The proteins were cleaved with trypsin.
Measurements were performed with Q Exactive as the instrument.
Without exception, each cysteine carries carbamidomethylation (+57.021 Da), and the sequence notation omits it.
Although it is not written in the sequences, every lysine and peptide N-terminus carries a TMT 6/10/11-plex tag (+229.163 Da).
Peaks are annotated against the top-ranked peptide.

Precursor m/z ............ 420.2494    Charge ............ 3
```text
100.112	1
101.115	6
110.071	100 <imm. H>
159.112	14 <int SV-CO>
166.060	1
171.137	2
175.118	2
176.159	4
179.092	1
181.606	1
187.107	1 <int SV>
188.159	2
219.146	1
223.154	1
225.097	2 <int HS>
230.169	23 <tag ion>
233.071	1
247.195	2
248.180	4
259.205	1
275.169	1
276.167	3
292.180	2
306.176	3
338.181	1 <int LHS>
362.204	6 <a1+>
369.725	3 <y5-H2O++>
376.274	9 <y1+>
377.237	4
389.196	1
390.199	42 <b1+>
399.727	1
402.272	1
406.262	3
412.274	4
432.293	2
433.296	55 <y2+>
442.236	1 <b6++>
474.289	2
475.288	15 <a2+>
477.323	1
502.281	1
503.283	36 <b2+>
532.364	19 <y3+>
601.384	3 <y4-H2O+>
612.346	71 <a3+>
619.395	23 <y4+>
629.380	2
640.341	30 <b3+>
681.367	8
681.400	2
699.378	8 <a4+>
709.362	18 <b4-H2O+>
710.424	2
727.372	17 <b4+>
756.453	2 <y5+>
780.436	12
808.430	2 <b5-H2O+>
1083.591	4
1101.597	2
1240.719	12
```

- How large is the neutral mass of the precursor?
  Mass (neutral) 1257.726 Da, computed as (m/z − 1.00728) × 3.

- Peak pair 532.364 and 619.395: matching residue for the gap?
  Observed difference: 87.031. Matching residue: serine (S). Residue mass: 87.032.

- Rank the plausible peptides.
  1. CLHSVGK (confident, 99%)

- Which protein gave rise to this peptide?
  phosphoenolpyruvate carboxykinase (GTP) (NEMVEDRAFT_v1g103590, A7S418), residues 189 to 195.

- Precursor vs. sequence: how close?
  Compared with the calculated m/z (420.2496), the error amounts to -0.4 ppm.

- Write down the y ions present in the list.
  y1, y2, y3, y4 and y5.

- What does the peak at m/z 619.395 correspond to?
  The signal at m/z 619.395 is annotated y4+: the last 4 residues (SVGK), charge 1+.